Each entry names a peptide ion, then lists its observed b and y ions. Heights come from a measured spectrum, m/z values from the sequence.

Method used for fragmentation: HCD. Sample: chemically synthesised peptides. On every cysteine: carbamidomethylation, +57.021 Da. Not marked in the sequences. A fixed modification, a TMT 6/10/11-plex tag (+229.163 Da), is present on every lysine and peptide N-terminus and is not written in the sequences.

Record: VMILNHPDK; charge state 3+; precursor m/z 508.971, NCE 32
294.681 33 y3++
329.239 4 b1
363.211 11 y4++
376.276 23 y1
420.232 2 y5++
460.279 11 b2
469.278 14 b6++
491.303 18 y2
573.363 19 b3
575.318 2 b8++
588.355 100 y3
598.837 1 y8++
686.447 23 b4
725.414 2 y4
800.490 64 b5
839.457 2 y5
937.549 6 b6

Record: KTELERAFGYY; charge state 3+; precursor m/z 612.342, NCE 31
182.081 100 y1
294.218 40 b1++
344.742 12 b2++
345.145 28 y2
409.263 76 b3++
465.805 36 b4++
530.326 76 b5++
549.234 12 y4
608.377 20 b6++
717.429 28 b8++
745.940 72 b9++
776.373 40 y6
827.472 92 b10++
905.415 28 y7
1018.499 60 y8
1147.542 16 y9
1248.589 52 y10

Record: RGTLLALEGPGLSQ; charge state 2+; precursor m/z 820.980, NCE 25
147.076 8 y1
234.108 21 y2
347.193 2 y3
386.271 5 b1
443.293 1 b2
477.819 3 b7++
501.267 30 y5
542.340 21 b8++
544.340 2 b3
558.288 53 y6
570.851 11 b9++
619.377 5 b10++
647.888 47 b11++
657.424 6 b4
687.331 8 y7
704.430 100 b12++
747.946 82 b13++
770.509 14 b5
800.415 8 y8
841.546 16 b6
871.452 4 y9
954.630 15 b7
984.536 1 y10
1083.672 37 b8
1140.694 18 b9
1294.768 5 b11
1407.852 7 b12
1494.884 4 b13

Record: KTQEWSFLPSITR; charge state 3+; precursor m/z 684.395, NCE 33
175.119 40 y1
276.167 6 y2
287.171 7 y5++
294.218 12 b1++
344.742 11 b2++
389.251 4 y3
408.771 29 b3++
473.292 91 b4++
476.283 6 y4
566.332 41 b5++
573.336 73 y5
587.428 6 b1
609.848 76 b6++
683.382 100 b7++
686.420 25 y6
739.924 81 b8++
788.450 3 b9++
816.534 3 b3
831.966 14 b10++
833.488 26 y7
888.508 3 b11++
920.520 35 y8
939.032 9 b12++
945.577 7 b4
1106.599 23 y9
1235.642 8 y10
1363.700 2 y11
1365.757 3 b7
1464.748 3 y12
1478.841 4 b8

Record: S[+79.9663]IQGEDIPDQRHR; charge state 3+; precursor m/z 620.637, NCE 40
175.119 63 y1
234.643 2 y3++
298.672 100 y4++
312.178 17 y2
356.186 4 y5++
397.169 10 b1
404.712 31 y6++
461.254 90 y7++
510.253 3 b2
518.768 5 y8++
596.338 11 y4
611.800 2 y10++
638.311 8 b3
675.829 1 y11++
695.333 5 b4
711.365 3 y5
732.371 3 y12++
808.417 8 y6
939.402 11 b6
1052.486 1 b7
1264.566 1 b9

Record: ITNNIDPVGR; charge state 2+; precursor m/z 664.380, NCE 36
175.119 7 y1
232.140 2 y2
343.254 10 b1
428.262 100 y4
444.302 4 b2
543.289 1 y5
558.345 5 b3
656.373 2 y6
672.388 11 b4
785.472 4 b5
884.458 3 y8
900.499 29 b6
985.506 4 y9

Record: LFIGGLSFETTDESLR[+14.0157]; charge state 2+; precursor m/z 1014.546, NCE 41
189.135 53 y1
302.219 6 y2
343.254 100 b1
389.251 23 y3
490.323 73 b2
518.293 48 y4
603.407 20 b3
633.320 5 y5
660.428 15 b4
717.450 22 b5
830.534 13 b6
835.416 9 y7
917.566 12 b7
964.458 3 y8
1064.634 2 b8
1193.677 5 b9
1198.559 3 y10
1368.664 3 y12
1425.686 8 y13
1538.770 3 y14